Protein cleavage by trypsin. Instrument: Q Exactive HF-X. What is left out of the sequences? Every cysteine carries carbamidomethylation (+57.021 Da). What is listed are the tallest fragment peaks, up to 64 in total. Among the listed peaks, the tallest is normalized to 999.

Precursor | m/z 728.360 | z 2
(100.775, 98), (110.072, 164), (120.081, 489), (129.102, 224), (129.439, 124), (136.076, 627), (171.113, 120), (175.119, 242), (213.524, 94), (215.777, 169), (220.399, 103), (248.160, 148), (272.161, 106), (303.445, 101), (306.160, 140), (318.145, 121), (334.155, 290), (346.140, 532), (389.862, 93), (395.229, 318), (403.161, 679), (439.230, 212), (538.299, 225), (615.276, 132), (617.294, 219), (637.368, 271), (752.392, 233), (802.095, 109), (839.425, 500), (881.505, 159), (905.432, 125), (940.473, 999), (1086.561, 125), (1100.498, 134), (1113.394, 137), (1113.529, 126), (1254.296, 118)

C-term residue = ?
The residue is arginine (R).

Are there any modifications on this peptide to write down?
Yes, this peptide has cyclisation to pyroglutamate on the N-terminus.

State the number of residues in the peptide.
Length: 13 residues.

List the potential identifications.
{"[Gln->pyro-Glu]-QAYGLTSDVVTYR": 0.99}

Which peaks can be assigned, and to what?
136.076 imm Y | 171.113 internal-GL | 175.119 y1 | 272.161 internal-GLT | 318.145 a3 | 346.140 b3 | 403.161 b4 | 439.230 y3 | 538.299 y4 | 617.294 b6 | 637.368 y5 | 752.392 y6 | 839.425 y7 | 940.473 y8

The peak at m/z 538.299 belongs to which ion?
The peak at m/z 538.299 comes from y4, that is, the last 4 residues (VTYR), charge 1+.

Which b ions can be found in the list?
b3, b4 and b6.